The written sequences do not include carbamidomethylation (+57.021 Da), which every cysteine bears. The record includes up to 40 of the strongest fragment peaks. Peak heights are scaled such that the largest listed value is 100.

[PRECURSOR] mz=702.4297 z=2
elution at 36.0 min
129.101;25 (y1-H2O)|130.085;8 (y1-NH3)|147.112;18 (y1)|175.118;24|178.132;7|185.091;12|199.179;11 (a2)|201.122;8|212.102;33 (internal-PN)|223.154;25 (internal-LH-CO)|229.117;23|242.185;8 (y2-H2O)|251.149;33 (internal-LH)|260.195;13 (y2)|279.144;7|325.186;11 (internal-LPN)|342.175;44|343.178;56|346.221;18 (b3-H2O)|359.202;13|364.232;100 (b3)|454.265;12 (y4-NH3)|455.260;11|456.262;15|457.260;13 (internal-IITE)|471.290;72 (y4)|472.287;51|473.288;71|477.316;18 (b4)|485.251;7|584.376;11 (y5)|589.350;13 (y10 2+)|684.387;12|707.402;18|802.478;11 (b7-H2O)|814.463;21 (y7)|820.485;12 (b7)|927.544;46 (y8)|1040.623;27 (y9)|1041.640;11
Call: LLHIITELPNIK
Posterior probability: 0.99
Modified residues: none
Molecular formula: C66H114N16O17
Share of listed intensity explained: 59%
Backbone bonds with an ion: 8 of 11
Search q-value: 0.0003
Protein: L-aspartate oxidase (Fjoh_4056, A5FCK2)
Location: 139-150
Protein's organism: Flavobacterium johnsoniae
Precursor neutral mass: 1402.845 Da
Order not fixed by the main ion series: T6-E7, P9-N10

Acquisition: Taxonomy: Flavobacterium johnsoniae UW101. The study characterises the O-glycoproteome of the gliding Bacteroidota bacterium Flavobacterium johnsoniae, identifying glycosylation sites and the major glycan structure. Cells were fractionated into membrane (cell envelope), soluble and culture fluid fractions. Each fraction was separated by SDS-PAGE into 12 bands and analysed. Sample conditions: strain: UW101; material: soluble fraction; extract: SDS-PAGE gel bands, trypsin digest. Cleavage enzyme: trypsin. Instrument | Orbitrap Fusion Lumos.